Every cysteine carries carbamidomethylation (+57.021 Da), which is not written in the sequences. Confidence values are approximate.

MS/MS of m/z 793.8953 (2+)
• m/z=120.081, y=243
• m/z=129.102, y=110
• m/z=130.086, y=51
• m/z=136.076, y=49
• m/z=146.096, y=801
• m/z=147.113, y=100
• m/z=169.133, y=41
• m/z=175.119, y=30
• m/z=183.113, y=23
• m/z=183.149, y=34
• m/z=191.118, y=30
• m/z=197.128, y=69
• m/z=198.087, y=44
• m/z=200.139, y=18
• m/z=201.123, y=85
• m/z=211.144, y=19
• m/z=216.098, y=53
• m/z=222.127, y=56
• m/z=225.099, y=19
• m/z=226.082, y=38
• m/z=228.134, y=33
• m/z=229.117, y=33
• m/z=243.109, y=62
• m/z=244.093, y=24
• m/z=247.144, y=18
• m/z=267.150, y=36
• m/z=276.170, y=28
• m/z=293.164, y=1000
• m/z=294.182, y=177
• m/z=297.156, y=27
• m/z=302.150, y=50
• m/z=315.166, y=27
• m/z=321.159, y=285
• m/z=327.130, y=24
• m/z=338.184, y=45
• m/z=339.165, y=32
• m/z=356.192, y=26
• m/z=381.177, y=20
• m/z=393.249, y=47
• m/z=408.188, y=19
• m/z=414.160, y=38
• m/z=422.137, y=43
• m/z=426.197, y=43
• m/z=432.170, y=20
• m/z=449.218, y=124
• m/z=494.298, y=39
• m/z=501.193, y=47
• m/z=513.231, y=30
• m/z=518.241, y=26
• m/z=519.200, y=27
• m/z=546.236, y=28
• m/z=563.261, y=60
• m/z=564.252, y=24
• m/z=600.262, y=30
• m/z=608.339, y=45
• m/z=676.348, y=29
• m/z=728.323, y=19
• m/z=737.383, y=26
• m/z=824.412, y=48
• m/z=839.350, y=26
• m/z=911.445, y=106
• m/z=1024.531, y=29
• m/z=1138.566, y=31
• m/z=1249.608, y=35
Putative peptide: [+26.0157]-FFQNLSSENTVFK
Posterior probability: 85%
Mods: an acetaldehyde adduct on the N-terminus
Calculated mass: 1585.7777 Da
Bonds covered: 11 of 12
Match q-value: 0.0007
Measured neutral mass: 1585.776 Da
Residues the ladder does not order: F1-F2
Assigned peaks:
• m/z=120.081, y=243, ann=immonium F
• m/z=129.102, y=110, ann=y1-H2O
• m/z=130.086, y=51, ann=y1-NH3
• m/z=136.076, y=49, ann=?
• m/z=146.096, y=801, ann=a1
• m/z=147.113, y=100, ann=y1
• m/z=169.133, y=41, ann=?
• m/z=175.119, y=30, ann=?
• m/z=183.113, y=23, ann=internal LS-H2O
• m/z=183.149, y=34, ann=?
• m/z=191.118, y=30, ann=?
• m/z=197.128, y=69, ann=?
• m/z=198.087, y=44, ann=internal NT-H2O
• m/z=200.139, y=18, ann=internal NL-CO
• m/z=201.123, y=85, ann=internal LS
• m/z=211.144, y=19, ann=?
• m/z=216.098, y=53, ann=internal NT
• m/z=222.127, y=56, ann=?
• m/z=225.099, y=19, ann=?
• m/z=226.082, y=38, ann=internal EN-H2O
• m/z=228.134, y=33, ann=internal NL
• m/z=229.117, y=33, ann=?
• m/z=243.109, y=62, ann=internal QN
• m/z=244.093, y=24, ann=internal EN
• m/z=247.144, y=18, ann=internal VF
• m/z=267.150, y=36, ann=?
• m/z=276.170, y=28, ann=y2-H2O
• m/z=293.164, y=1000, ann=a2
• m/z=294.182, y=177, ann=y2
• m/z=297.156, y=27, ann=internal NLS-H2O
• m/z=302.150, y=50, ann=?
• m/z=315.166, y=27, ann=internal NLS
• m/z=321.159, y=285, ann=b2
• m/z=327.130, y=24, ann=?
• m/z=338.184, y=45, ann=?
• m/z=339.165, y=32, ann=?
• m/z=356.192, y=26, ann=internal QNL
• m/z=381.177, y=20, ann=?
• m/z=393.249, y=47, ann=y3
• m/z=408.188, y=19, ann=?
• m/z=414.160, y=38, ann=?
• m/z=422.137, y=43, ann=?
• m/z=426.197, y=43, ann=?
• m/z=432.170, y=20, ann=internal SENT
• m/z=449.218, y=124, ann=b3
• m/z=494.298, y=39, ann=y4
• m/z=501.193, y=47, ann=?
• m/z=513.231, y=30, ann=?
• m/z=518.241, y=26, ann=?
• m/z=519.200, y=27, ann=?
• m/z=546.236, y=28, ann=b4-NH3
• m/z=563.261, y=60, ann=b4
• m/z=564.252, y=24, ann=?
• m/z=600.262, y=30, ann=?
• m/z=608.339, y=45, ann=y5
• m/z=676.348, y=29, ann=b5
• m/z=728.323, y=19, ann=?
• m/z=737.383, y=26, ann=y6
• m/z=824.412, y=48, ann=y7
• m/z=839.350, y=26, ann=?
• m/z=911.445, y=106, ann=y8
• m/z=1024.531, y=29, ann=y9
• m/z=1138.566, y=31, ann=y10
• m/z=1249.608, y=35, ann=y11-NH3

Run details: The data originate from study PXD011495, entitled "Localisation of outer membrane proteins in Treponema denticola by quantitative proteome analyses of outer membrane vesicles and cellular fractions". The sample derives from Treponema denticola ATCC 35405. Conditions of this sample: strain: ATCC 35405. enzyme=trypsin. The mass spectrometer was Q Exactive.